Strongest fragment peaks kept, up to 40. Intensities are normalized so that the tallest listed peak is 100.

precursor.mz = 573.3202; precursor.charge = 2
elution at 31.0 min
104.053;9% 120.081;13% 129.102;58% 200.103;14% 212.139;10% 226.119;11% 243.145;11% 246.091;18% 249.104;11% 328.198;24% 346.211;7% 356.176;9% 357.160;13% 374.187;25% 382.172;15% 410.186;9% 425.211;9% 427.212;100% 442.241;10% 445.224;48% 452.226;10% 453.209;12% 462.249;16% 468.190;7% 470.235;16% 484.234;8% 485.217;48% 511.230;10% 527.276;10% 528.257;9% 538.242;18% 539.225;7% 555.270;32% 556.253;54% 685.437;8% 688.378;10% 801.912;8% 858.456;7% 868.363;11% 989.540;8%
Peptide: GVSTLLNWQK
Est. probability: 0.60
Other possibilities: n/a
Observed mass: 1144.626 Da
Fragment matches: 688.378 -> y5+ | 989.540 -> y8+ +STL | 226.119 -> b3-H2O+ | 129.102 -> a2+

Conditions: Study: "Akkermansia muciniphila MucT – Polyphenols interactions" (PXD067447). The sample derives from Akkermansia muciniphila ATCC BAA-835. Experimental condition: strain: MucT (ATCC BAA-835); material: cells; medium: basal medium; treatment: vehicle control; time: 12 h. Enzyme: trypsin. MS2 spectra: HCD, acquired on Orbitrap Exploris 480.